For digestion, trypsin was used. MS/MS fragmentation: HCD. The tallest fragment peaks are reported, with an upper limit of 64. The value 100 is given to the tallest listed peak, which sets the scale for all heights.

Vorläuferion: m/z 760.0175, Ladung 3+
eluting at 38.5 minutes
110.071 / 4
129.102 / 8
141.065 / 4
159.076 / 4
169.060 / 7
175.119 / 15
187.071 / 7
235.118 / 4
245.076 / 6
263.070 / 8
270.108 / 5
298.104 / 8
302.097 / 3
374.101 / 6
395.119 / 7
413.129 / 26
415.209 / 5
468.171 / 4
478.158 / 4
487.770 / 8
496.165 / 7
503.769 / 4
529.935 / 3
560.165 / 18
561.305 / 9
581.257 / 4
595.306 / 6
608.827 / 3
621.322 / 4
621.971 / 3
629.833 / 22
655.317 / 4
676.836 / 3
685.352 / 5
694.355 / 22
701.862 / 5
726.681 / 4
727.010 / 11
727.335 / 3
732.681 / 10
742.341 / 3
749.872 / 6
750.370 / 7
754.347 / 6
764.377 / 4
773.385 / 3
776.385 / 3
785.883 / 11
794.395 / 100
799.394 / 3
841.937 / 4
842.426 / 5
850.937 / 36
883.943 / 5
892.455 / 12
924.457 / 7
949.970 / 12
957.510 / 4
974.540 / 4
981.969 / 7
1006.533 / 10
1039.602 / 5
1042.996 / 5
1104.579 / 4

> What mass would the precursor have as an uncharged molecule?
The m/z less the proton mass (1.00728), all multiplied by 3, is 2277.031 Da.

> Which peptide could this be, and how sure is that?
1. EGEDM(+15.99)IAEEHFGSEKIRER: 99%

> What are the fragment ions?
Imm-H 110.071, a2 159.076, b2-H2O 169.060, y1 175.119, b2 187.071, int ED 245.076, int DM(+15.99) 263.070, b3-H2O 298.104, int GED 302.097, b4-H2O 413.129, y8++ 487.770, b5-H2O 560.165, y9++ 561.305, y10-NH3++ 621.322, y10++ 629.833, y11-H2O++ 685.352, y11++ 694.355, y12-H2O++ 749.872, y12-NH3++ 750.370, precursor-NH3+++ 754.347, y13-NH3++ 785.883, y13++ 794.395, y14-H2O++ 841.937, y14-NH3++ 842.426, y14++ 850.937, y15-CH4SO++ 892.455, y15++ 924.457, y16-CH4SO++ 949.970, y8-NH3 957.510, y8 974.540, y16++ 981.969, y9-NH3 1104.579